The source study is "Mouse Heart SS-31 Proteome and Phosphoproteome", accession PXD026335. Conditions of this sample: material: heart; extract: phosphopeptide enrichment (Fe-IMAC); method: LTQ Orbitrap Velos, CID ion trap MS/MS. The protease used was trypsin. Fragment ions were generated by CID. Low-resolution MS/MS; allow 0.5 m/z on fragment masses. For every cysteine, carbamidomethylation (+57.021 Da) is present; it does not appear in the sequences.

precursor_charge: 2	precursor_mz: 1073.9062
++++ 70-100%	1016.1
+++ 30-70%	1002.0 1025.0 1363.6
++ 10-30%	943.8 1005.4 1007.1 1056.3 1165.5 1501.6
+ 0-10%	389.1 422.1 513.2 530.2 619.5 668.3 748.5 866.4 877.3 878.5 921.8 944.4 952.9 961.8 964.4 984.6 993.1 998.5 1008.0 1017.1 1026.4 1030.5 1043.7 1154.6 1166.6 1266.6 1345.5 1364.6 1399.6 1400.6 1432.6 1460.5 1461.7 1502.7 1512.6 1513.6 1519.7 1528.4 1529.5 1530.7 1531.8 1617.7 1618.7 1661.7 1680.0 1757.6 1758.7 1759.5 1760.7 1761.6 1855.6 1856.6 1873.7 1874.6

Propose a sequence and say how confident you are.
SGPQCSS[Phospho]PTCQEETEDVR
Confidence in the match: 98%

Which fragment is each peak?
y3 at 389.1 | y5 at 619.5 | y6 at 748.5 | y7 at 877.3 | y8 at 1005.4 | y9 at 1165.5 | y10 at 1266.6 | y11 at 1363.6 | y12 at 1530.7 | y13 at 1617.7 | y16(2+) at 1002.0 | y17(2+) at 1030.5 | b5 at 530.2 | b12 at 1399.6 | b13 at 1528.4 | b16 at 1873.7 | y11-H2O at 1345.5 | y12-H3PO4 at 1432.6 | y12-H2O at 1512.6 | y13-H3PO4 at 1519.7 | y16-H3PO4(2+) at 952.9 | b5-NH3 at 513.2 | b9-H2O at 964.4 | b16-H2O at 1855.6 | parent-H3PO4(2+) at 1025.0 | y7 M+1 at 878.5 | y9 M+1 at 1166.6 | y11 M+1 at 1364.6 | b12 M+1 at 1400.6 | b13 M+1 at 1529.5 | y13 M+1 at 1618.7

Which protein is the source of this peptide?
Palmdelphin (Palmd, Q9JHU2), residues 379 to 396.